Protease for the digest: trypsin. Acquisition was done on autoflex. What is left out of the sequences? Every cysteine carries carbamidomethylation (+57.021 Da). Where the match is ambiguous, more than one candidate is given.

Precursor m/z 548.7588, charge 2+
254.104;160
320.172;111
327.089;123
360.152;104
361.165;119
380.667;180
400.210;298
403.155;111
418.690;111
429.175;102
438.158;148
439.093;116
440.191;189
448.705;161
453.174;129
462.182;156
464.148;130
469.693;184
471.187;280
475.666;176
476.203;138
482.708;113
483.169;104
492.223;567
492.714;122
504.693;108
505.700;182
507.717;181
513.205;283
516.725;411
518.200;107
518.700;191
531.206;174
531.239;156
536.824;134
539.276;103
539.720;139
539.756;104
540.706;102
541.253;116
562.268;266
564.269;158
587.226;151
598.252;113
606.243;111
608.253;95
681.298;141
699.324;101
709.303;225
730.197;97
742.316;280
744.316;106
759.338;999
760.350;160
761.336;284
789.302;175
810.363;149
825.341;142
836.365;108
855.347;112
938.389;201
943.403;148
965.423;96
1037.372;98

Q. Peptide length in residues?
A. It contains 9 residues.

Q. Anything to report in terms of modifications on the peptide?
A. None.

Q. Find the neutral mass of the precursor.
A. The expression (m/z − 1.00728) × 2 evaluates to 1095.503 Da.

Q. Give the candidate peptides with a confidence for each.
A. LSHMETHNK - 0.98

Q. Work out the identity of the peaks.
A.
  320.17 b3-H2O
  418.69 b7++
  440.19 y7-NH3++
  448.71 y7++
  492.22 y8++
  539.76 prec-H2O++
  681.30 b6-H2O
  699.32 b6
  742.32 y6-NH3
  759.34 y6
  836.37 b7
  965.42 y8-H2O

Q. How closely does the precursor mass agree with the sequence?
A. Taking 548.7638 as the calculated m/z, the error equals -9.2 ppm.

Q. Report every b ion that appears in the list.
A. b6 and b7.

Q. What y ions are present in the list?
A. y6, y7 and y8.

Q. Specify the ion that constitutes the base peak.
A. m/z 759.338 is labelled y6, which refers to the last 6 residues (METHNK), charge 1+.